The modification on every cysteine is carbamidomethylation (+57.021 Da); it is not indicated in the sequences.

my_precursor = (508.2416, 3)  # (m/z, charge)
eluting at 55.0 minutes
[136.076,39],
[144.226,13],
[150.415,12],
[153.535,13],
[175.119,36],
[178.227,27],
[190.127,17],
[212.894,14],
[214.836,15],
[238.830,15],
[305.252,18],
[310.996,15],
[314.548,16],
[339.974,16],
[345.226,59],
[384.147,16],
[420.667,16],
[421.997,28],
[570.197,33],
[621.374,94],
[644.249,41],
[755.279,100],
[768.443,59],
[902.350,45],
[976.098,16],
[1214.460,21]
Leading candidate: HGEMDGQFLYGIR
Confidence in the match: strong
Modified residues: none; Monoisotopic mass: 1521.7034 Da; Explained intensity: 59%; Bond coverage: 5 of 12; Protein: LCCL domain-containing protein (PBANKA_1300700, A0A509API0); Residues: 417-429; Protein's organism: Plasmodium berghei; Neutral mass: 1521.703 Da; Order taken from the database: H1-D5, G6-Q7, L9-Y10, G11-I12
Identified fragments: 175.119: y1 | 345.226: y3 | 621.374: y5 | 768.443: y6 | 570.197: b5 | 755.279: b7 | 902.350: b8 | 136.076: imm(Y)

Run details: The sample comes from Plasmodium berghei ANKA. Proteolysis was carried out with trypsin. The measurements were made on Orbitrap Fusion Lumos.